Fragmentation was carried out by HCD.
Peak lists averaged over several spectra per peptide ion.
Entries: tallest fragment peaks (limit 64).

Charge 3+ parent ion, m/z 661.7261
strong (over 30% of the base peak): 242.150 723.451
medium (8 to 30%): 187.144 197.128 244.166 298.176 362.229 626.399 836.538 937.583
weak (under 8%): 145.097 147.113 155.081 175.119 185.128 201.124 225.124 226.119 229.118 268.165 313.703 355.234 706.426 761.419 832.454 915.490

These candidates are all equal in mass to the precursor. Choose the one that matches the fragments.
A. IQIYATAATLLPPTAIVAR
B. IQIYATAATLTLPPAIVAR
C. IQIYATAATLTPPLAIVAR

B, namely IQIYATAATLTLPPAIVAR.

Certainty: secure
Fragment annotation:
y1 175.119
y6 626.399
y6^2 313.703
y7 723.451
y7^2 362.229
y8 836.538
y9 937.583
b2 242.150
b3 355.234
b7 761.419
b8 832.454
y7-NH3 706.426
b2-NH3 225.124
b9-H2O 915.490
int AI 185.128